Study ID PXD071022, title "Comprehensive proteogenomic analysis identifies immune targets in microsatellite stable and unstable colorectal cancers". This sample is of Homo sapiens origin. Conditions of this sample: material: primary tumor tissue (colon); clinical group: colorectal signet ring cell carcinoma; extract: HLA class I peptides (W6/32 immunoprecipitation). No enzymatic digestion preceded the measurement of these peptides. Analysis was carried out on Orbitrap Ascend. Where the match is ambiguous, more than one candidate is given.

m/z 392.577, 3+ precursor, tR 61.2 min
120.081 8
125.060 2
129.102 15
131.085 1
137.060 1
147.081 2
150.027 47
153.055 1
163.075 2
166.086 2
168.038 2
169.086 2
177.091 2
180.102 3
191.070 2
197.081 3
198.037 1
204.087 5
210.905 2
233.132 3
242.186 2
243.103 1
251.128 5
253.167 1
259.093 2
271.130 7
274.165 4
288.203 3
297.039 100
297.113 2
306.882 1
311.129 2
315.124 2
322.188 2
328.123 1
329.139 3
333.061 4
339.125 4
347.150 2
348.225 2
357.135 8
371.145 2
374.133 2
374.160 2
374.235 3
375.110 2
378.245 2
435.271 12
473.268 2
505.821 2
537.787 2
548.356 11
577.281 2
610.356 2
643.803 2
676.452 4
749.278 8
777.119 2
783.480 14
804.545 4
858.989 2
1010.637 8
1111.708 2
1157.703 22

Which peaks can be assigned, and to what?
435.271 y3; 548.356 y4; 1010.637 b8; 120.081 F immonium; 676.452 y5; 804.545 y6; 166.086 y1; 505.821 b8++; 259.093 b2; 610.356 b5-H2O; 322.188 y2

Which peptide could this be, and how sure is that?
EEIKKIIRF
Confidence in the match: confident, 99%

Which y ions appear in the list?
y1, y2, y3, y4, y5 and y6.

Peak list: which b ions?
b2 and b8.